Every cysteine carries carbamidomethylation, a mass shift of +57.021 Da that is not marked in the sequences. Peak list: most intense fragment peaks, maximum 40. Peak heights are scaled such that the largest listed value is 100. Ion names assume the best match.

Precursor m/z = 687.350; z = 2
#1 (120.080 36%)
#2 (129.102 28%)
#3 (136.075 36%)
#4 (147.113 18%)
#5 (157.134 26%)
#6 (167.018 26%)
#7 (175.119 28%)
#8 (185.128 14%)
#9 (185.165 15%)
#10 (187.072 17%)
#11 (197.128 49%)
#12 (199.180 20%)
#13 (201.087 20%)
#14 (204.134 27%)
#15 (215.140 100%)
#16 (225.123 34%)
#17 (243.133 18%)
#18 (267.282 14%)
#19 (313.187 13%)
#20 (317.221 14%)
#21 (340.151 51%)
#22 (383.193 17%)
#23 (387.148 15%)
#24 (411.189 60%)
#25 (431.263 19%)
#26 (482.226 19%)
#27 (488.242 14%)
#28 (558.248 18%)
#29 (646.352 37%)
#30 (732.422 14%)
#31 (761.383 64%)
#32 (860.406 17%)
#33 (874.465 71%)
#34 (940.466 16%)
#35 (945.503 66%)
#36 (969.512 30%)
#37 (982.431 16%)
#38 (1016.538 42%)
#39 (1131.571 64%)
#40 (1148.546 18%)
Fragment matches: 147.113 y(1) +K | 204.134 y(2) +G | 317.221 y(3) +I | 431.263 y(4) +N | 646.352 y(6) +NT | 761.383 y(7) +D | 874.465 y(8) +L | 945.503 y(9) +A | 1016.538 y(10) +A | 1131.571 y(11) +D | 243.133 b(2) +EI | 129.102 y(1)-H2O | 225.123 b(2)-H2O | 340.151 b(3)-H2O | 411.189 b(4)-H2O | 482.226 b(5)-H2O | 215.140 a(2) | 157.134 int(AL-CO) | 185.128 int(AL) | 187.072 int(DA)
Rank 1: EIDAALDNTNIGK - 99%
Mods: none; Molecular formula: C57H96N16O23; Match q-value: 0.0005; Protein's organism: Homo sapiens; Neutral mass: 1372.685 Da; Specificity: one end was not made by the enzyme; Order not fixed by the main ion series: E1-I2, N8-T9

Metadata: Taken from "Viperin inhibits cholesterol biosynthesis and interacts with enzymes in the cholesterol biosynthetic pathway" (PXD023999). Sample origin: Homo sapiens. Conditions of this sample: strain: HEK293T; material: cells; genotype: 3x-FLAG-viperin overexpression; treatment: anti-FLAG pull-down; extract: anti-FLAG immunoprecipitation. Proteins were proteolysed with trypsin. Spectra were acquired by HCD fragmentation; the instrument was Orbitrap Fusion.